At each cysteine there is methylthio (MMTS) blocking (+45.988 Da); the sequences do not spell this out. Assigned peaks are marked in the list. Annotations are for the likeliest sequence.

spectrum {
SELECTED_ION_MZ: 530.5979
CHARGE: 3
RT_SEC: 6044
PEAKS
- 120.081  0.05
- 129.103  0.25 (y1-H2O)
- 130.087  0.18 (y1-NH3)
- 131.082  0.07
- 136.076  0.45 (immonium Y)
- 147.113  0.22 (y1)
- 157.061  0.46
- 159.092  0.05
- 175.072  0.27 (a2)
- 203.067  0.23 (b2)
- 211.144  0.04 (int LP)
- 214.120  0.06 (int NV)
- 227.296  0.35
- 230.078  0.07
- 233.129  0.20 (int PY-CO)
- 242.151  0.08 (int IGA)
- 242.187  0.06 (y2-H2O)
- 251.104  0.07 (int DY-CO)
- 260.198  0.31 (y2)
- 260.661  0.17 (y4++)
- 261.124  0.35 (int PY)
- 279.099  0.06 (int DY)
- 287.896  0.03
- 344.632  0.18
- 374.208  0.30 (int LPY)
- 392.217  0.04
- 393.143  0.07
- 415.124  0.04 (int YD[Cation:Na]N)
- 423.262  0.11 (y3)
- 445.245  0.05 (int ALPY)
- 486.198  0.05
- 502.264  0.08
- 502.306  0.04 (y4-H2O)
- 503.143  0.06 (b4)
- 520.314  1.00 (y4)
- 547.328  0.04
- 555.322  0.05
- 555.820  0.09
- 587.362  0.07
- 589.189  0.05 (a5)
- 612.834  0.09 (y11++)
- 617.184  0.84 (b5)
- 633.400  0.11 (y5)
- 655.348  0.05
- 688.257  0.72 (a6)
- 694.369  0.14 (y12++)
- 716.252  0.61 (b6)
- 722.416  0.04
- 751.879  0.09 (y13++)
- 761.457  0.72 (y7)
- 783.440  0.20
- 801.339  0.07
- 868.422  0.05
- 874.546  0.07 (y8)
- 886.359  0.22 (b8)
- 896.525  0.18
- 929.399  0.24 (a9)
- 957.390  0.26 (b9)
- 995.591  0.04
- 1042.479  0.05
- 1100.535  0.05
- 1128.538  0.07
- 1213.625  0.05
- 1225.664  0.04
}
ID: SDYDNVIGALPYLK and a sodium ion in place of a proton (+21.982 Da), position not fixed by the fragments
Estimated probability: 90%
Species: Arabidopsis thaliana
Observed mass: 1588.772 Da

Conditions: Source organism: Arabidopsis thaliana. The peptides come from proteins digested with trypsin. MS2 spectra: HCD, acquired on Orbitrap Exploris 480.